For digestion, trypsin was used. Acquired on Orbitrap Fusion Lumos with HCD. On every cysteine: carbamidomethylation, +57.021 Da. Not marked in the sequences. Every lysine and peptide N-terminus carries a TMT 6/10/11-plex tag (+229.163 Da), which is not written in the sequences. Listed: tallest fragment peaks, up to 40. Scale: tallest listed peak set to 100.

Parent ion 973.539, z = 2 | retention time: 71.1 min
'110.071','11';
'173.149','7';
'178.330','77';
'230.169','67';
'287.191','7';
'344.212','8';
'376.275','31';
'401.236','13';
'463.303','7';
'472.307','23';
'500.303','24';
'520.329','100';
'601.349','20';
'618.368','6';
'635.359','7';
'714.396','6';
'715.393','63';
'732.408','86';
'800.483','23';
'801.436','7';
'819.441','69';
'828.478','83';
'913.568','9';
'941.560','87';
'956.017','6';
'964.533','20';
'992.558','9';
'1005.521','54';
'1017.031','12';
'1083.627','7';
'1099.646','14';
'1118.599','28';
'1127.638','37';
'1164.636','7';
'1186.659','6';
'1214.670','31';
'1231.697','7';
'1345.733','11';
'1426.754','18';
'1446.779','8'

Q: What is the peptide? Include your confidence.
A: GGGVTNLLWSPDGSK
P(correct): 99%

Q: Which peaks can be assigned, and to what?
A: 376.275 is y1 | 463.303 is y2 | 520.329 is y3 | 635.359 is y4 | 732.408 is y5 | 819.441 is y6 | 1005.521 is y7 | 1118.599 is y8 | 1231.697 is y9 | 1345.733 is y10 | 1446.779 is y11 | 287.191 is b1 | 344.212 is b2 | 401.236 is b3 | 500.303 is b4 | 601.349 is b5 | 715.393 is b6 | 828.478 is b7 | 941.560 is b8 | 1127.638 is b9 | 1214.670 is b10 | 1426.754 is b12 | 714.396 is y5-H2O | 801.436 is y6-H2O | 472.307 is a4 | 800.483 is a7 | 913.568 is a8 | 1099.646 is a9 | 964.533 is precursor-H2O^2 | 230.169 is cleaved tag

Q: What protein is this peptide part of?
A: Aladin (AAAS, Q9NRG9), residues 287 to 301.